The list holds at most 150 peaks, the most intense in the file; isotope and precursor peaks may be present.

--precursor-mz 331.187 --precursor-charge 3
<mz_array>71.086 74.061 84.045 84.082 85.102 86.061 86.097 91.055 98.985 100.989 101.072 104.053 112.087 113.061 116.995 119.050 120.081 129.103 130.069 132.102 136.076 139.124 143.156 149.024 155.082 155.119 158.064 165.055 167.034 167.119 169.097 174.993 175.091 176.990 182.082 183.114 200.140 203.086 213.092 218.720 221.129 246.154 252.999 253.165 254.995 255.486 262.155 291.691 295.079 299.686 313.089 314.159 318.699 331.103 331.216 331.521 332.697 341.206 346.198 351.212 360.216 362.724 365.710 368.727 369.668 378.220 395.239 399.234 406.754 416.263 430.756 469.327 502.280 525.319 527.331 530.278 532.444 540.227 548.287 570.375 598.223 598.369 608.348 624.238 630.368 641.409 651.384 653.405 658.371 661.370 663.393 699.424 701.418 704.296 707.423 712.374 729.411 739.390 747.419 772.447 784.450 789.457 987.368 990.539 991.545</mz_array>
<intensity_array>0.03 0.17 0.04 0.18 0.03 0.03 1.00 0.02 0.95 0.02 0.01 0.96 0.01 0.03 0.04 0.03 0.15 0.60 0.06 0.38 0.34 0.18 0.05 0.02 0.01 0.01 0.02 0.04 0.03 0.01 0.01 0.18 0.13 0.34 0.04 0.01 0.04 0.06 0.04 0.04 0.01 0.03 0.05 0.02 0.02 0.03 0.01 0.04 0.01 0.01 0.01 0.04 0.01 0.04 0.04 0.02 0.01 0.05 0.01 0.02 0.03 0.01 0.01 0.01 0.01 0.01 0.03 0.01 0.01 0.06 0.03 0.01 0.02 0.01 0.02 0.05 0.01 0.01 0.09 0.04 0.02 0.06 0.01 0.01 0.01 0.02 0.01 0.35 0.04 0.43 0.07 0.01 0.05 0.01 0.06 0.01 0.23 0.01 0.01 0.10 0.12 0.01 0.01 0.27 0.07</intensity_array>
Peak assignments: immonium E-H2O at 84.045 | immonium K-NH3 at 84.082 | immonium L/I at 86.097 | immonium M at 104.053 | immonium R-NH3 at 112.087 | y1 at 132.102 | a2 at 175.091 | b2 at 203.086 | y5 3+ at 221.129 | b3-NH3 at 314.159 | y6 2+ at 395.239 | int LRE at 399.234 | y7 2+ at 430.756 | int AKLR at 469.327 | int KLRE at 527.331 | y4-H2O at 530.278 | y4 at 548.287 | y5 at 661.370 | a6 at 701.418 | b6-NH3 at 712.374 | b6 at 729.411 | y6-NH3 at 772.447 | y6 at 789.457 | precursor at 991.545
Likeliest peptide: MAKLREML
Match probability: 99%
Next best: none
Formula: C42H78N12O11S2
Intensity explained: 43%
Bonds covered: 6 of 7
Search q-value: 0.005
Protein match: Myomegalin (PDE4DIP, Q5VU43)
Residues: 311-318
Species: Homo sapiens
Neutral mass: 990.539 Da
Residues whose order the peaks leave open: R5-E6

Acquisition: The biological source of the sample is Homo sapiens. Experimental condition: extract: MHC class I immunoprecipitated peptides. No protease step here; the peptides were measured undigested. MS/MS acquired on orbitrap.